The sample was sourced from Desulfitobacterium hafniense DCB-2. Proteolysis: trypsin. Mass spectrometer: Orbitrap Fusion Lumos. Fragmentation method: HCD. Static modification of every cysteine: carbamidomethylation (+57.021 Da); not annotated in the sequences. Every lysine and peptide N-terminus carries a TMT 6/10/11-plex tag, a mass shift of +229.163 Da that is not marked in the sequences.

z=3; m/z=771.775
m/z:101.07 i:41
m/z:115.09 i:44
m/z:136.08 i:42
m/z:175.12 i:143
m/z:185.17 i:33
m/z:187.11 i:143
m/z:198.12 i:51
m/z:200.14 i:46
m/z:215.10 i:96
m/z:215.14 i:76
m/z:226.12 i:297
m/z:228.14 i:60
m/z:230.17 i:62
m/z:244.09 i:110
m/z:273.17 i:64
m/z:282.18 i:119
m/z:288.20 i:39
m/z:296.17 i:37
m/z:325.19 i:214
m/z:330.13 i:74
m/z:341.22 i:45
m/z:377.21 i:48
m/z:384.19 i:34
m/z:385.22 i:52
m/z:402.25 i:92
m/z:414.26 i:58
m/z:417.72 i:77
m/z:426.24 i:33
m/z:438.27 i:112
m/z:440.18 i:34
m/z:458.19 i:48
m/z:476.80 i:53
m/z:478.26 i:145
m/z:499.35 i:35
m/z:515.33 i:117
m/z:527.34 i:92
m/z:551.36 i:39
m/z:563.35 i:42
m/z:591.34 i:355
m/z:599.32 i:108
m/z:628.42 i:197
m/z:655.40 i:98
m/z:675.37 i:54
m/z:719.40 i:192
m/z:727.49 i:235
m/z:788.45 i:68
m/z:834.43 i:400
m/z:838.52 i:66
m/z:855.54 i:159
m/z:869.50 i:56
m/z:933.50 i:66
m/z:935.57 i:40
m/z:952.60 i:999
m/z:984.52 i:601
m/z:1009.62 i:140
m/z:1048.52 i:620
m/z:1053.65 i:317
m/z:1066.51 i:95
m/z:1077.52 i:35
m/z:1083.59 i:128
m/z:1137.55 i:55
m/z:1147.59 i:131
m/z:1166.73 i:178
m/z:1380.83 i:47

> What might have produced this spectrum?
M(ox)TIQDVDVITPQVLINIR, confident

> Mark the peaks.
mz,ion
175.12,y1
288.20,y2
402.25,y3
515.33,y4
628.42,y5
727.49,y6
855.54,y7
952.60,y8
476.80,y8++
1053.65,y9
1166.73,y10
1380.83,y12
377.21,b1
478.26,b2
591.34,b3
719.40,b4
834.43,b5
933.50,b6
1048.52,b7
1147.59,b8
385.22,y3-NH3
838.52,y7-NH3
935.57,y8-NH3
414.26,b2-CH4SO
527.34,b3-CH4SO
655.40,b4-CH4SO
869.50,b6-CH4SO
984.52,b7-CH4SO
1083.59,b8-CH4SO
563.35,a3
187.11,DV-CO internal
198.12,PQ-CO internal
200.14,QV-CO internal
215.10,DV internal
215.14,TI internal
226.12,PQ internal
228.14,QV internal
244.09,QD internal
325.19,PQV internal
330.13,DVD internal
341.22,QVL internal
426.24,TPQV internal
438.27,PQVL internal
458.19,QDVD internal
551.36,PQVLI internal
101.07,imm. Q
230.17,tag ion

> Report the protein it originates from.
DNA-directed RNA polymerase subunit beta (rpoB, B8G1V8), residues 347 to 364.

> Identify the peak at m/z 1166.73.
Identity of m/z 1166.73: y10 - the last 10 residues (ITPQVLINIR), charge 1+.

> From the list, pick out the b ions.
b1, b2, b3, b4, b5, b6, b7 and b8.

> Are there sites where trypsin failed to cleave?
Count: 0.